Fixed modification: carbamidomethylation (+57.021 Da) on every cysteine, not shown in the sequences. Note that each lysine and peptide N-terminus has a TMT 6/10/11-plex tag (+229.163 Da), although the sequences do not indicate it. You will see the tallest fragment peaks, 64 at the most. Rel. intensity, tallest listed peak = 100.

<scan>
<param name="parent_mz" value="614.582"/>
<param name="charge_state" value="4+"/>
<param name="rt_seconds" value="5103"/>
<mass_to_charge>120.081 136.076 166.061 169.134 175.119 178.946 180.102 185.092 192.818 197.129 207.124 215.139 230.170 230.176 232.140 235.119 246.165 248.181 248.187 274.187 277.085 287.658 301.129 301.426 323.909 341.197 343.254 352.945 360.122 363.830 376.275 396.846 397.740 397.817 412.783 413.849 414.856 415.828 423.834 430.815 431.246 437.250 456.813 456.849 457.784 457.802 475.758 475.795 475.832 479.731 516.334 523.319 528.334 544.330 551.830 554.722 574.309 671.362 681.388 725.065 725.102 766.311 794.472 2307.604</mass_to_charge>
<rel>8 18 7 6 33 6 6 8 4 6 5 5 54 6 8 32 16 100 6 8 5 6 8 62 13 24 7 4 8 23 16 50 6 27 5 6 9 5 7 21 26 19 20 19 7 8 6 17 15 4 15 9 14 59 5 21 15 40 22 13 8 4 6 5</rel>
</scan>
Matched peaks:
y1 +R: 175.119
y2 +V: 274.187
y3 +Y: 437.250
y4 +H: 574.309
y4^2: 287.658
y5 +P: 671.362
b2 +NS: 431.246
b3 +L: 544.330
b4 +H: 681.388
b4^2: 341.197
b5 +L: 794.472
b5^2: 397.740
a3: 516.334
imm Y: 136.076
tag ion: 230.170
Putative peptide: NSLHLLM[+15.9949]ETLNATTPHYVR (firm)
Modified residues: oxidation on M7
Formula: C105[13C]4H176N29[15N]O32S
Calculated monoisotopic mass: 2454.2892 Da
Intensity explained: 34%
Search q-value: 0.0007
From protein: Unconventional myosin-Va (Myo5a, Q99104)
Residues: 641-659
Neutral mass: 2454.299 Da
Order taken from the database: N1-S2, L6-T14

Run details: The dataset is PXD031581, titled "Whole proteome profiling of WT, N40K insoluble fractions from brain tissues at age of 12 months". Source species: Mus musculus. Insoluble proteome of hippocampus from 12-month-old wild-type and N40K transgenic mice (splicing-related Alzheimer's disease model) was profiled to find protein changes in insoluble fractions. Samples were TMT-multiplexed and fractionated by basic pH reverse-phase chromatography before LC-MS/MS. The proteins underwent trypsin digestion. Setup: Q Exactive HF, HCD.